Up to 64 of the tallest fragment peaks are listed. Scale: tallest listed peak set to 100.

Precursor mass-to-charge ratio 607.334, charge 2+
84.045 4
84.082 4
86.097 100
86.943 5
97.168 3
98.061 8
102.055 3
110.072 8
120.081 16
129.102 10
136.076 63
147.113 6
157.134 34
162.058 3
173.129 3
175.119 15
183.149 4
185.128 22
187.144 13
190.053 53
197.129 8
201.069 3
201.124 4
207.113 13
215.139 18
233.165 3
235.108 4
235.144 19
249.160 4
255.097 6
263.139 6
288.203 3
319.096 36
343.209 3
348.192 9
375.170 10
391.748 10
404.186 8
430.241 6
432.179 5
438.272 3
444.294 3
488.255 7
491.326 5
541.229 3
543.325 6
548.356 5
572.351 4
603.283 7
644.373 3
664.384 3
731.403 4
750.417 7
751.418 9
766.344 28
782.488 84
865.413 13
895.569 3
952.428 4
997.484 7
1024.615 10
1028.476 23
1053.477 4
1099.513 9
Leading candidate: [+42.0106]-M[+15.9949]EIPIQVAVR
ID confidence: near certain
Not ruled out: none found
Modified residues: acetylation on the N-terminus and oxidation on M1
Formula: C53H92N14O16S
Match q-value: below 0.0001
Species: Drosophila melanogaster
Precursor neutral mass: 1212.653 Da
Order taken from the database: P4-I5, V7-V9
Fragment matches: y1 +R = 175.119, y4 +VAV = 444.294, y5 +Q = 572.351, y7 +PI = 782.488, y7^2 = 391.748, y8 +I = 895.569, y9 +E = 1024.615, b1 +[+42.0106]-M[+15.9949] = 190.053, b2 +E = 319.096, b3 +I = 432.179, b2-CH4SO = 255.097, a1 = 162.058, a3 = 404.186, internal-PIQV = 438.272, imm. E-H2O = 84.045, imm. L/I = 86.097, imm. E = 102.055
Likely interfering peptide: LAYVYDLC[+125.0477]K [z=2] - y1 = 147.113, b2 = 185.128, b3 = 348.192, y2 = 375.170, y3 = 488.255, y4 = 603.283, y5 = 766.344, y6 = 865.413, y7 = 1028.476, y8 = 1099.513

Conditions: Species of origin: Drosophila melanogaster. Conditions of this sample: strain: S2R+; material: cells; genotype: control knockdown (lacZ dsRNA). Enzymatic digestion was performed using trypsin. Spectra from Q Exactive Plus, fragmentation method HCD.